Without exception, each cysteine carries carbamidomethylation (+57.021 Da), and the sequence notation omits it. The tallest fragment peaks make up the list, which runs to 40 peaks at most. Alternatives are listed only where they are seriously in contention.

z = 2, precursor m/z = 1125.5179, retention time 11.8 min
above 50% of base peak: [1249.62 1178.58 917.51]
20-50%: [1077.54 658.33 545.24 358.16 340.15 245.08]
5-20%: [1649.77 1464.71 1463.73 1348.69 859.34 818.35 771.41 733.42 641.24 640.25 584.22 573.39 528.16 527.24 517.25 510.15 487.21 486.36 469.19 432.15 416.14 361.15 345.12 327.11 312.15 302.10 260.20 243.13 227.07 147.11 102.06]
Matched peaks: y1 +K = 147.11, y2 +I = 260.20, y4 +LI = 486.36, y5 +S = 573.39, y6 +C = 733.42, y8 +PS = 917.51, y9 +C = 1077.54, y10 +T = 1178.58, y11 +A = 1249.62, y12 +V = 1348.69, y13 +D = 1463.73, y15 +GE = 1649.77, b2 +ED = 245.08, b3 +L = 358.16, b4 +E = 487.21, b2-H2O = 227.07, b3-H2O = 340.15, b4-H2O = 469.19, b5-NH3 = 584.22, b6-NH3 = 641.24, a1 = 102.06, internal LE = 243.13, internal GED = 302.10, internal CPS-H2O = 327.11, internal CPS = 345.12, internal CSL = 361.15, internal NGED = 416.14, internal PSCS = 432.15, internal PSCSLI = 658.33
Candidates:
- EDLENGEDVATCPSCSLIIK: 0.99
Mods: only the fixed ones | Molecular formula: C92H152N24O37S2 | Precursor error: +0.9 ppm | Bonds covered: 15 of 19 | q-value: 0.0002 | Observed mass: 2249.021 Da

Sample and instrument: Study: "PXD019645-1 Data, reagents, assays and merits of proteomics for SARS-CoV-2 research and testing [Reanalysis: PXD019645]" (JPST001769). The protease here was trypsin. The instrument was Orbitrap Fusion Lumos.